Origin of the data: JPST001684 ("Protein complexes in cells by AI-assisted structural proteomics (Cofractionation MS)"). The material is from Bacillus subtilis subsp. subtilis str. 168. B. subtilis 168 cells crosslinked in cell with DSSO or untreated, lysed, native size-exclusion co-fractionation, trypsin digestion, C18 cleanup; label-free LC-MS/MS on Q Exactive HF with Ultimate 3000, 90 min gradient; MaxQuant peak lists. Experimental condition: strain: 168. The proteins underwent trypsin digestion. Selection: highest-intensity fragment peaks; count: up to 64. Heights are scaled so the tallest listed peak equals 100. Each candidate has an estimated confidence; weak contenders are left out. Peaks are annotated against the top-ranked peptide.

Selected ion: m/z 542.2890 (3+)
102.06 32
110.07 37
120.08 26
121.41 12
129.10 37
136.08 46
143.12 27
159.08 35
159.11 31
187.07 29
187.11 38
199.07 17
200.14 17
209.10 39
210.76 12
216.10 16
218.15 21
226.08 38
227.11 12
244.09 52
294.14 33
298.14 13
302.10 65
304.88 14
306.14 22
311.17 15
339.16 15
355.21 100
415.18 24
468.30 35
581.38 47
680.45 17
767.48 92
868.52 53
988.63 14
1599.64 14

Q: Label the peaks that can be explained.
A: y2+ +AK (218.15) | y3+ +H (355.21) | y4+ +I (468.30) | y5+ +L (581.38) | y6+ +V (680.45) | y7+ +S (767.48) | y8+ +T (868.52) | b2+ +EN (244.09) | y1-H2O+ (129.10) | y2-H2O+ (200.14) | b2-H2O+ (226.08) | b3-H2O+ (339.16) | a1+ (102.06) | a2+ (216.10) | internal GE-CO (159.08) | internal SV-CO (159.11) | internal GE (187.07) | internal SV (187.11) | internal HA (209.10) | internal GED (302.10) | internal LGED (415.18) | imm H (110.07)

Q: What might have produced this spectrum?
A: ENLGEDVTSVLIHAK
Confidence: firm

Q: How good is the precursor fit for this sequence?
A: Error in ppm: -1.0 (calculated m/z 542.2895).

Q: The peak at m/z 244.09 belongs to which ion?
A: At m/z 244.09 the ion is b2+, which denotes the first 2 residues (EN), charge 1+.